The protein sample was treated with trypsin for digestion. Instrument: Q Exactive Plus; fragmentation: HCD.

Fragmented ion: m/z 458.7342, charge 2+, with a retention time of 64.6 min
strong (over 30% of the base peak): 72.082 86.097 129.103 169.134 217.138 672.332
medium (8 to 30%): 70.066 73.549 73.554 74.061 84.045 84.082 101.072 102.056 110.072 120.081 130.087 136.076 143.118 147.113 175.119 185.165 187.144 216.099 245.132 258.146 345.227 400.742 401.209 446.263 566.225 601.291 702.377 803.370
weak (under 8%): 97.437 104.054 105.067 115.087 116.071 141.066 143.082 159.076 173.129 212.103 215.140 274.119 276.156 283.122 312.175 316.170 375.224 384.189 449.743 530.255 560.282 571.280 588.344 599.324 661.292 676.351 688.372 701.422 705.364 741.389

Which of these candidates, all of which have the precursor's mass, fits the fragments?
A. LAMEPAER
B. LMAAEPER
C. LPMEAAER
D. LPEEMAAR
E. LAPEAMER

The peptide is LMAAEPER (B). How many b and y ions match? 4 for A, 8 for B, 2 for C, 2 for D and 2 for E.

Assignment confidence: 99%
Peak assignments:
m/z 70.066: imm. P
m/z 84.045: imm. E-18
m/z 86.097: imm. L/I
m/z 102.056: imm. E
m/z 104.054: imm. M
m/z 175.119: y1
m/z 217.138: a2
m/z 245.132: b2
m/z 316.170: b3
m/z 384.189: y3-17
m/z 401.209: y3
m/z 530.255: y4
m/z 601.291: y5
m/z 672.332: y6
m/z 803.370: y7